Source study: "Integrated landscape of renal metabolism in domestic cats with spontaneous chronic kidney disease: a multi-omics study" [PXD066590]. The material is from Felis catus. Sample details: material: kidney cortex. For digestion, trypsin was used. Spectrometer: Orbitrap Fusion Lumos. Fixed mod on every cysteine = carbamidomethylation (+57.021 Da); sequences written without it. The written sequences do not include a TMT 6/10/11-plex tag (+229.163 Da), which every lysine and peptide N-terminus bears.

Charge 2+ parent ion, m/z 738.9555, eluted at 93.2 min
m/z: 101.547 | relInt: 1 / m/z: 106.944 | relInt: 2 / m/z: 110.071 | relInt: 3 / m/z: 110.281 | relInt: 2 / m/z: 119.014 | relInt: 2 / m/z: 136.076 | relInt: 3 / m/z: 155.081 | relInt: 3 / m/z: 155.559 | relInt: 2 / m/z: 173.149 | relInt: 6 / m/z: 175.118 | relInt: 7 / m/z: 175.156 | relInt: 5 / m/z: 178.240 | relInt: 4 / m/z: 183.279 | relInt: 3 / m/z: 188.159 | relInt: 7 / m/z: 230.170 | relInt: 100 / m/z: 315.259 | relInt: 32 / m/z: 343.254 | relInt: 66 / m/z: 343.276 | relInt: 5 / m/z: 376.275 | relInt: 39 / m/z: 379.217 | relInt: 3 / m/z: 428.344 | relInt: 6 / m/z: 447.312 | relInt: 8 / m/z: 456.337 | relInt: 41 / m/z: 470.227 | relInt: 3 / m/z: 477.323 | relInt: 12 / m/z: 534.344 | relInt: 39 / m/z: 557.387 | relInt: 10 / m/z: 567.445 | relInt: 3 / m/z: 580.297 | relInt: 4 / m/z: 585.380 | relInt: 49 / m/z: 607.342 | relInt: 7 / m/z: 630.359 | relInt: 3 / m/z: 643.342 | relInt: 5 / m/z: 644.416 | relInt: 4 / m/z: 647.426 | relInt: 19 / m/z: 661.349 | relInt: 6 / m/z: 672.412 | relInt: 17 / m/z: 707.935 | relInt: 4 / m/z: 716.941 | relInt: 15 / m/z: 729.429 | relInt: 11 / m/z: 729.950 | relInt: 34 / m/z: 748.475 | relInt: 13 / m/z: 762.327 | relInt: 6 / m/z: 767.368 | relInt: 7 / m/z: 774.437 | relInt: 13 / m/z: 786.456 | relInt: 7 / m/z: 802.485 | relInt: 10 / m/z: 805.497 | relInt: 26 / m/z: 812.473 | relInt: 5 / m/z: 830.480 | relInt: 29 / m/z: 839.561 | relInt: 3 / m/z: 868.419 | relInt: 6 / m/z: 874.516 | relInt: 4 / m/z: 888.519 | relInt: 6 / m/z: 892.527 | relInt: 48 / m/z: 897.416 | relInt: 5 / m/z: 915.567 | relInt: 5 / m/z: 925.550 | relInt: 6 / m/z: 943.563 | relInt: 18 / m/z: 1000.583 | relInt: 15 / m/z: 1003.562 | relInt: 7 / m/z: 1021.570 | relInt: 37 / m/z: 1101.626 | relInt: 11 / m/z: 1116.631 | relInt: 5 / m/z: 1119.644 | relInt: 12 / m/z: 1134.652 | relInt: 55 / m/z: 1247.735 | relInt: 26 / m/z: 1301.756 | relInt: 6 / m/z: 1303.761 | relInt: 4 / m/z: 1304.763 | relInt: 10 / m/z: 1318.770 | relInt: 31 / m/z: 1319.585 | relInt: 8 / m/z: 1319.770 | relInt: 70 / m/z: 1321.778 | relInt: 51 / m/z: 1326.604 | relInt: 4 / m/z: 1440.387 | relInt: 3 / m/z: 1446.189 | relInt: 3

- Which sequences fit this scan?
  {"LLESGTLGTK": "99%"}

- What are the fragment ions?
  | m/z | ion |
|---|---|
| 230.170 | whole tag |
| 343.254 | b1 |
| 1134.652 | y9 |
| 585.380 | b3 |
| 892.527 | y7 |
| 456.337 | b2 |
| 534.344 | y3 |
| 376.275 | y1 |
| 1021.570 | y8 |
| 729.950 | prec-H2O^2 |
| 315.259 | a1 |
| 830.480 | b6 |
| 805.497 | y6 |
| 647.426 | y4 |
| 943.563 | b7 |
| 672.412 | b4 |
| 1000.583 | b8 |
| 748.475 | y5 |
| 477.323 | y2 |
| 1101.626 | b9 |
| 729.429 | b5 |
| 802.485 | a6 |
| 557.387 | a3 |
| 1003.562 | y8-H2O |
| 428.344 | a2 |
| 925.550 | b7-H2O |
| 915.567 | a7 |
| 812.473 | b6-H2O |
| 874.516 | y7-H2O |
| 644.416 | a4 |

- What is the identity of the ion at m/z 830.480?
  m/z 830.480 is due to b6, that is, the first 6 residues (LLESGT), charge 1+.

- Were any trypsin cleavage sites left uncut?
  Missed sites: 0.

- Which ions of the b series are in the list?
  b1, b2, b3, b4, b5, b6, b7, b8 and b9.